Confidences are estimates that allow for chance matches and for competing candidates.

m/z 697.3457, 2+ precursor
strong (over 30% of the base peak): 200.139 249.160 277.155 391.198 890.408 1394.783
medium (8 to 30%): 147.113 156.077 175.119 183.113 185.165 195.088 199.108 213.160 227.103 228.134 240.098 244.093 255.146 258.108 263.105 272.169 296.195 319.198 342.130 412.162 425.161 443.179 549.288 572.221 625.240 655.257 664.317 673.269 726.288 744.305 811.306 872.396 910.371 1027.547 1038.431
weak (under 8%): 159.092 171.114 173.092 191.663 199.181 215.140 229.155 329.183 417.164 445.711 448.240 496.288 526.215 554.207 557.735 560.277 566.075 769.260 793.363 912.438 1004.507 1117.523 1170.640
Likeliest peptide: YINLPEDTETAK
Match confidence: high
Runners-up: none found
Mods: none | Matched intensity: 48% | Source protein: Set1/Ash2 histone methyltransferase complex subunit ASH2 (ASH2L, Q9UBL3) | Residues: 489-500 | Measured neutral mass: 1392.677 Da | Specificity: one end was not made by the enzyme
Ion assignments: 147.11 -> y1, 319.20 -> y3, 448.24 -> y4, 549.29 -> y5, 664.32 -> y6, 793.36 -> y7, 890.41 -> y8, 445.71 -> y8^2, 277.16 -> b2, 391.20 -> b3, 200.14 -> y2-H2O, 872.40 -> y8-H2O, 249.16 -> a2, 342.13 -> int(PED), 443.18 -> int(PEDT), 572.22 -> int(PEDTE), 673.27 -> int(PEDTET)

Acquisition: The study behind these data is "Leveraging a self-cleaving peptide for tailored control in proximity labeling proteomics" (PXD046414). Species: Homo sapiens. Recorded for this sample: material: cells; extract: streptavidin pull-down of biotinylated proteins. Enzymatic digestion was performed using trypsin. Which instrument? Q Exactive HF. The peak lists were processed by MaxQuant, which moves fragments of known charge to their 1+ m/z.